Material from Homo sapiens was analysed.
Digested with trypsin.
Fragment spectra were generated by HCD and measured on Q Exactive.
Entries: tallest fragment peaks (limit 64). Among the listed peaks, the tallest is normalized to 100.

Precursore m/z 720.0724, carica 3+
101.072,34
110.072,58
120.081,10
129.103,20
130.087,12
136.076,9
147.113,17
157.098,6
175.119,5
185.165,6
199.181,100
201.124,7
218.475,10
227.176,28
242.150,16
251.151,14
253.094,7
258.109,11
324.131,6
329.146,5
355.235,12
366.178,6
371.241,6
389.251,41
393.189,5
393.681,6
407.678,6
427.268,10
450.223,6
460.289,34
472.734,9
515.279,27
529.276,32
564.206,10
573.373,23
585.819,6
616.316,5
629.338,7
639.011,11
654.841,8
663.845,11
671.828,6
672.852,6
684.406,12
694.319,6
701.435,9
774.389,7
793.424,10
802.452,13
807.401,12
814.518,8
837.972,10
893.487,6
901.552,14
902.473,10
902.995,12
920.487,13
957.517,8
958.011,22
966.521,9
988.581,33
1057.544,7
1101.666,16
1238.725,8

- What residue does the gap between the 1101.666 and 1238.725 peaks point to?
  Peak-to-peak difference 137.059; matches histidine (H), residue mass 137.059.

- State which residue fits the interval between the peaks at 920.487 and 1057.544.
  The residue mass of histidine (H) is 137.059, which matches the gap of 137.057.

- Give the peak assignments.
  101.072 immonium Q, 110.072 immonium H, 129.103 y1-H2O, 130.087 y1-NH3, 147.113 y1, 199.181 a2, 201.124 internal LS, 227.176 b2, 242.150 internal LQ, 251.151 internal LH, 253.094 internal HD, 258.109 internal QE, 324.131 internal AHD, 329.146 internal QEA, 355.235 b3, 366.178 internal HDL, 371.241 y2-H2O, 389.251 y2, 427.268 internal LAK[GG], 460.289 y3, 529.276 b9^2+, 573.373 y4, 585.819 b10^2+, 629.338 b11^2+, 663.845 b12-H2O^2+, 672.852 b12^2+, 684.406 y5-NH3, 701.435 y5, 793.424 b14^2+, 802.452 y13^2+, 807.401 b7, 814.518 y6, 837.972 y14^2+, 893.487 y15-H2O^2+, 901.552 y7, 920.487 b8, 957.517 y16-H2O^2+, 958.011 y16-NH3^2+, 966.521 y16^2+, 988.581 y8, 1057.544 b9, 1101.666 y9, 1238.725 y10

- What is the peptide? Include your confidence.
  LLQEAHDLHLSSLQLAK[GG]K
Assignment confidence: 99%
Other possibilities: nothing close